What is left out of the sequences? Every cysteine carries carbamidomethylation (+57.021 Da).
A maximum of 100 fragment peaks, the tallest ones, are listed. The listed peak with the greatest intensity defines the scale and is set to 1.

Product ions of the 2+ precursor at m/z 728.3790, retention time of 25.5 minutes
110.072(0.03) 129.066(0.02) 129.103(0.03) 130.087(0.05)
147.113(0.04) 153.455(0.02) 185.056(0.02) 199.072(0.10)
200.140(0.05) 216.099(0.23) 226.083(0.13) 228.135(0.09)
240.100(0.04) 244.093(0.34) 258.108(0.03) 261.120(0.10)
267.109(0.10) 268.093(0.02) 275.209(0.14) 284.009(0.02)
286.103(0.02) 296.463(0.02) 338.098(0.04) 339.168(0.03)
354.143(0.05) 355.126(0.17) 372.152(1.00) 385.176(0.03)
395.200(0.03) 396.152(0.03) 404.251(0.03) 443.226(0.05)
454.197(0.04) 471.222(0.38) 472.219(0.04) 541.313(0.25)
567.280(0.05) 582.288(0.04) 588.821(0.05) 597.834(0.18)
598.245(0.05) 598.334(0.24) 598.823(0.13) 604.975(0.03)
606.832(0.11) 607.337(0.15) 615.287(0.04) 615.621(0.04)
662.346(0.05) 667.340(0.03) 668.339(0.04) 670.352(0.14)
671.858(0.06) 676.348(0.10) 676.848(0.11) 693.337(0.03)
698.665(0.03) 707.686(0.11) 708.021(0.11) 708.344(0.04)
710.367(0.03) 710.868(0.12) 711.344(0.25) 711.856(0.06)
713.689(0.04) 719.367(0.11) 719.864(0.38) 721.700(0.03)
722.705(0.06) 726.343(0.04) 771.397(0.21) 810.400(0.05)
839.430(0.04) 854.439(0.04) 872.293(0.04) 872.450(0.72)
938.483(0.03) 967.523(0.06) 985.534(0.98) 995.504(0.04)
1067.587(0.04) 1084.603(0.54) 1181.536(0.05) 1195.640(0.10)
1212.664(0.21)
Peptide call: NEQVLTTEHEKK [confident]
Elemental formula: C61H102N18O23
Calculated monoisotopic mass: 1454.7365 Da
Precursor mass error: +4.8 ppm
Explained intensity: 76%
Precursor neutral mass: 1454.743 Da
Stretches of unproven order: N1-E2
What each peak is: immonium H = 110.072, y1-H2O = 129.103, y1-NH3 = 130.087, y1 = 147.113, int(QV-CO) = 200.140, a2 = 216.099, b2-H2O = 226.083, int(QV) = 228.135, int(EQ-H2O) = 240.100, b2 = 244.093, int(EQ) = 258.108, int(EH) = 267.109, y2 = 275.209, b3-H2O = 354.143, b3-NH3 = 355.126, b3 = 372.152, int(EHE) = 396.152, y3 = 404.251, a4 = 443.226, b4-NH3 = 454.197, b4 = 471.222, y4 = 541.313, b5-NH3 = 567.280, y10-H2O 2+ = 597.834, y10-H2O 2+ iso1 = 598.334, y10 2+ = 606.832, y10 2+ iso1 = 607.337, y11-H2O 2+ = 662.346, b6-H2O = 667.340, y5 = 670.352, prec-H2O 2+ = 719.367, prec-NH3 2+ = 719.864, y6 = 771.397, y7-H2O = 854.439, y7 = 872.450, y8-H2O = 967.523, y8 = 985.534, y9 = 1084.603, y10-NH3 = 1195.640, y10 = 1212.664

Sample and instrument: The sample was obtained from Homo sapiens. The peptide ions were fragmented by HCD.